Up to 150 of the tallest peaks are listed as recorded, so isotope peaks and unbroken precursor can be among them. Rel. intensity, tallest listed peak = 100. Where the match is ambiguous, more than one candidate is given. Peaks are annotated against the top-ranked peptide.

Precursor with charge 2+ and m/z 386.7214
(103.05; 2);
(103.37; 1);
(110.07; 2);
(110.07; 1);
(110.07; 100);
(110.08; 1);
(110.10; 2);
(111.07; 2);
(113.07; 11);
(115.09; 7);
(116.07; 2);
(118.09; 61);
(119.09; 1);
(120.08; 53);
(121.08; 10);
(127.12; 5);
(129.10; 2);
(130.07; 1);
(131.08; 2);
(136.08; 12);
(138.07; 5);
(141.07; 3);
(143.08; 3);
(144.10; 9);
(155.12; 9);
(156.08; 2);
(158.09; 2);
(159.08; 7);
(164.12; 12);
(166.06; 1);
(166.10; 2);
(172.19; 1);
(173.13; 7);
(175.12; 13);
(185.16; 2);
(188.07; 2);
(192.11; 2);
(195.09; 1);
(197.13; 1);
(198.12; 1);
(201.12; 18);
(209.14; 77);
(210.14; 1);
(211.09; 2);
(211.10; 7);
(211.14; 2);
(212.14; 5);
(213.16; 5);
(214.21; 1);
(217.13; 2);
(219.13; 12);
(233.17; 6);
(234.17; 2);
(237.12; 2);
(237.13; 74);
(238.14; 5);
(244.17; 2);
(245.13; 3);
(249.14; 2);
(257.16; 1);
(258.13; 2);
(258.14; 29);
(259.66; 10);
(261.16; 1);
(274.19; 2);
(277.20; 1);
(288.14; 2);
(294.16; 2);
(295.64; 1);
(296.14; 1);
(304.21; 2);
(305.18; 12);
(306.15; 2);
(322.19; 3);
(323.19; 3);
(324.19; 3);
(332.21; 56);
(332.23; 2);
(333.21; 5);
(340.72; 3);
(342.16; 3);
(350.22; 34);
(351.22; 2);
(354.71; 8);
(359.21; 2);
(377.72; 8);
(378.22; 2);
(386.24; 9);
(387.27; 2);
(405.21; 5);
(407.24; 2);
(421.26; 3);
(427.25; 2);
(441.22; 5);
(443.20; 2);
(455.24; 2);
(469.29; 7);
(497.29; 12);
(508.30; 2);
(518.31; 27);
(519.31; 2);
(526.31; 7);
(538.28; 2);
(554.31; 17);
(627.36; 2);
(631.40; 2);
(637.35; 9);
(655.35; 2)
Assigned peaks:
  110.07 imm H
  209.14 a2
  237.13 b2
  118.09 y1
  332.21 b3-H2O
  120.08 imm F
  350.22 b3
  258.14 y3-H2O
  201.12 y2-H2O
  554.31 b5
  219.13 y2
  497.29 b4
  121.08 imm F iso1
  637.35 b6-H2O
  377.72 parent-H2O(2+)
  526.31 a5
  469.29 a4
  159.08 int. GT
  233.17 int. LF-CO
  238.14 b2 iso1
  405.21 y4-H2O
  213.16 int. VL
  333.21 b3-H2O iso1
  141.07 int. GT-H2O
  131.08 int. GT-CO
  185.16 int. VL-CO
  378.22 parent-H2O(2+) iso1
  627.36 a6
  111.07 imm H iso1
  234.17 int. LF-CO iso1
  288.14 int. FGT-H2O
  351.22 b3 iso1
  655.35 b6
  306.15 int. FGT
  261.16 int. LF
  210.14 a2 iso1
  119.09 y1 iso1
Best match: HVLFGTV
Match confidence: good
Precursor mass error: +0.4 ppm
Intensity explained: 70%
Organism: Homo sapiens
Neutral mass: 771.428 Da
Order not shown by the fragments: H1-V2

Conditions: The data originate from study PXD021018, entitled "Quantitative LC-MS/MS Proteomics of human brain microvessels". The material is from Homo sapiens. Brain microvessel protein solubilised with sodium deoxycholate, FASP digestion with Lys-C and trypsin, C18 desalting; 180 min reversed-phase gradient on UltiMate 3000 nanoLC coupled to Q Exactive HF, positive mode data-dependent acquisition. Digested with trypsin. The instrument in this experiment was Q Exactive HF; ions were fragmented by HCD.